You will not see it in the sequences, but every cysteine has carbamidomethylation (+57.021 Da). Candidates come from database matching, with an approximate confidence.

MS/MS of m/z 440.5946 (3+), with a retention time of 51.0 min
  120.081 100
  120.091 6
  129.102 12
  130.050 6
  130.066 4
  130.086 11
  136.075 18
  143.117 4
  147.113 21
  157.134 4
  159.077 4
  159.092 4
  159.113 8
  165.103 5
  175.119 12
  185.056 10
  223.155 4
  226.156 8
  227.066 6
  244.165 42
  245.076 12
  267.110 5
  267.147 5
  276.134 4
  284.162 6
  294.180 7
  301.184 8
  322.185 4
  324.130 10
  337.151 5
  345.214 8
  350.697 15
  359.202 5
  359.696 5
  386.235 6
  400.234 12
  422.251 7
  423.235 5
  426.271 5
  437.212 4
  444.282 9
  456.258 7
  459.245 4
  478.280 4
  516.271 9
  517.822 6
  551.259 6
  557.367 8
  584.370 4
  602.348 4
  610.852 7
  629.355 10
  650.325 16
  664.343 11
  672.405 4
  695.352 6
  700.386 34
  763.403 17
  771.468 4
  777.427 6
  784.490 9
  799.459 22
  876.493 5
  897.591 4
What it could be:
1. VGEHLNIIVTPK | 0.99
Formula: C60H102N16O17; Calculated monoisotopic mass: 1318.7609 Da; Error: +0.8 ppm; Intensity explained: 32%; Precursor neutral mass: 1318.762 Da
Labelled peaks: 129.102 = a2, 130.086 = y1-NH3, 147.113 = y1, 226.156 = y2-H2O, 244.165 = y2, 324.130 = int(GEH), 345.214 = y3, 426.271 = y4-H2O, 437.212 = int(GEHL), 444.282 = y4, 478.280 = int(HLNI), 517.822 = y9^2, 557.367 = y5, 602.348 = y11-NH3^2, 610.852 = y11^2, 650.325 = b6, 763.403 = b7, 784.490 = y7, 876.493 = b8

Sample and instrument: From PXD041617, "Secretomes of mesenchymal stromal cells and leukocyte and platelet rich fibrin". The sample analysed here came from Homo sapiens. The sample: material: L-PRF conditioned medium; extract: conditioned medium, 3 kDa ultrafiltration. Proteolysis was carried out with trypsin. The peptide ions were fragmented by HCD; the mass spectrometer was LTQ Orbitrap Elite.